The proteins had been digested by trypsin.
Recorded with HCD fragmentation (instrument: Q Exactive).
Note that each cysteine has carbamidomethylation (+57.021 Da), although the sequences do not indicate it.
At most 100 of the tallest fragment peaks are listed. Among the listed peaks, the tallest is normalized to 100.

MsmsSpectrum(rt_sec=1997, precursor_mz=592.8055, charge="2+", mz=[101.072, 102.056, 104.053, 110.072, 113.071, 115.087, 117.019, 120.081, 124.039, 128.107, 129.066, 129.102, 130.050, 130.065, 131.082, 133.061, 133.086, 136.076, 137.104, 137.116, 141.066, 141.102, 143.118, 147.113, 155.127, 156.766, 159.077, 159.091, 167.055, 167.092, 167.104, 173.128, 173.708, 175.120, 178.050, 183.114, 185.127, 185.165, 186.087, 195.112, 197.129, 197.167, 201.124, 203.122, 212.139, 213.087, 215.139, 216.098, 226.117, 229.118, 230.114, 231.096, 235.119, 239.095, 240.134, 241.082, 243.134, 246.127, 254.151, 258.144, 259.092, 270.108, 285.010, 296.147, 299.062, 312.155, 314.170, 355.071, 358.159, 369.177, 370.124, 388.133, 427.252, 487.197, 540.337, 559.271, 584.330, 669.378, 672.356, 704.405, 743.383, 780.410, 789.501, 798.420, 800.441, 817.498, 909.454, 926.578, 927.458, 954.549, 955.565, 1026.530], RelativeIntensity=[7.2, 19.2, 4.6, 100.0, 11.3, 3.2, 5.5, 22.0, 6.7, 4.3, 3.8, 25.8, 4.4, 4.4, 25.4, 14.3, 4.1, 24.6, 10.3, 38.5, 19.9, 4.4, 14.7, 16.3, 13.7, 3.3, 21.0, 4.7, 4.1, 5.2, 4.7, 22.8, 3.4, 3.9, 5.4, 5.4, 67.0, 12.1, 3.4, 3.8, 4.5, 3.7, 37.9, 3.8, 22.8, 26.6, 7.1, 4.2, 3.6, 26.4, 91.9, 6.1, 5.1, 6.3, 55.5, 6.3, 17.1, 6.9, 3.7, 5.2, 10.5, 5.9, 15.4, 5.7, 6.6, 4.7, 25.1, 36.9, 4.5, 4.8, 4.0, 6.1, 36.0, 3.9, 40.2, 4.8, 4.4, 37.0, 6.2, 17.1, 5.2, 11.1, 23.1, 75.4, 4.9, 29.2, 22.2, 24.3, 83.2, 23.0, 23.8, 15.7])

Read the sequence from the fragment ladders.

The neutral mass of the precursor (m/z 592.8055, 2+) is 1183.596 Da.

y fragments, read from the C-terminus, starting with one water and one proton (19.018):
y1 185.127: +166.109 = R(+10.01)
y2 314.170: +129.043 = E
y3 427.252: +113.082 = L/I
y4 540.337: +113.085 = L/I
y5 669.378: +129.041 = E
y6 798.420: +129.042 = E
y7 927.458: +129.038 = E
y8 1026.530: +99.072 = V
Last y ion to MH+: 158.07 = a gap that could be A + S, or G + T

b series read N-terminus first; origin at a proton (1.007):
b2 159.077: +158.070 = a gap that could be A + S, or G + T
b3 258.144: +99.067 = V

Putting the steps together: (158.070 Da)VEEELLER[+10.0083]. This is not a full sequence. Mass does not tell L from I, so L stands for either.

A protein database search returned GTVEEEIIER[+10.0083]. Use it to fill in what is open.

The gap of 158.070 is GT, calculated 158.069.
The peptide's calculated mass is 1183.596 Da.

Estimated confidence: almost certain
Assigned peaks: 927.458 = y7; 798.420 = y6; 185.127 = y1; 240.134 = b3-H2O; 540.337 = y4; 669.378 = y5; 427.252 = y3; 131.082 = a2; 314.170 = y2; 909.454 = y7-H2O; 159.077 = b2; 141.066 = b2-H2O; 102.056 = immonium E; 1026.530 = y8; 780.410 = y6-H2O; 388.133 = internal EEE; 258.144 = b3; 369.177 = b4-H2O; 358.159 = internal VEE; 370.124 = internal EEE-H2O